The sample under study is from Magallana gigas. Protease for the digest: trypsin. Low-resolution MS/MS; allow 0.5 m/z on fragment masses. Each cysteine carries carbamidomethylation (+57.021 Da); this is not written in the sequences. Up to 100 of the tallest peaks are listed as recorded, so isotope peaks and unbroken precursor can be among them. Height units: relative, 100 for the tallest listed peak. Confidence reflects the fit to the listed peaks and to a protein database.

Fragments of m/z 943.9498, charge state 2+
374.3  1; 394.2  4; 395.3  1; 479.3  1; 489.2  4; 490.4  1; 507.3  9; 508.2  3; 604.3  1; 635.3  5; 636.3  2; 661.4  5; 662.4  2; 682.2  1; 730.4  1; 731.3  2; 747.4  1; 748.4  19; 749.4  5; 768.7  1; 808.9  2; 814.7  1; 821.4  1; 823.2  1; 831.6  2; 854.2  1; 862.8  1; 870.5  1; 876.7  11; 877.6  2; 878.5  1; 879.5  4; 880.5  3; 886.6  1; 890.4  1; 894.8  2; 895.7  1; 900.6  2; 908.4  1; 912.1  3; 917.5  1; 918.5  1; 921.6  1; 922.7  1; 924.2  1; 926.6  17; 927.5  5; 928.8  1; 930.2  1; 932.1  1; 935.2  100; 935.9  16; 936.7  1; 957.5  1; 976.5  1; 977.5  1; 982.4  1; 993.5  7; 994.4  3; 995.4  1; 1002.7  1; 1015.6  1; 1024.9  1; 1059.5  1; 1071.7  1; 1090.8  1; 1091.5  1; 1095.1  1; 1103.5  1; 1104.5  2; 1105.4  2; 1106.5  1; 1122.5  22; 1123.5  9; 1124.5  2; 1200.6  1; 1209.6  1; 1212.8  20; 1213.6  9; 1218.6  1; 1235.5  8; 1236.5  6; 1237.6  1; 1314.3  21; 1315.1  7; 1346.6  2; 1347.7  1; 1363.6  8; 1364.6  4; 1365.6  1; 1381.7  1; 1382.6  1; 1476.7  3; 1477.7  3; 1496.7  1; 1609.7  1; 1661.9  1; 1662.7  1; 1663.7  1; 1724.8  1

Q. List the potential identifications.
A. QPGQLQIENMSGDDLNK
Reliability: very strong, 99%

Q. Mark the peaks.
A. 489.2 = y4; 661.4 = y6; 879.5 = y8; 993.5 = y9; 1122.5 = y10; 1235.5 = y11; 1363.6 = y12; 1476.7 = y13; 831.6 = y15^2+; 1104.5 = y10-H2O; 1346.6 = y12-NH3; 394.2 = b4-NH3; 507.3 = b5-NH3; 635.3 = b6-NH3; 876.7 = b8-H2O; 748.4 = y7 or b7-NH3; 935.2 = parent-H2O^2+; 395.3 = b4-NH3 isotope; 490.4 = y4 isotope; 508.2 = b5-NH3 isotope; 636.3 = b6-NH3 isotope; 662.4 = y6 isotope; 994.4 = y9 isotope; 1123.5 = y10 isotope; 1236.5 = y11 isotope; 1347.7 = y12-NH3 isotope; 1364.6 = y12 isotope; 1477.7 = y13 isotope

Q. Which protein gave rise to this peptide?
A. NAD(P)H oxidase (H2O2-forming) (A0A8W8I9Z0), residues 831 to 847; number of other genes with the same peptide: 1.

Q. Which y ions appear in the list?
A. y4, y6, y8, y9, y10, y11, y12, y13 and y15.

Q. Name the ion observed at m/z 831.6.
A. What appears at m/z 831.6 is y15^2+, namely the last 15 residues (GQLQIENMSGDDLNK), charge 2+.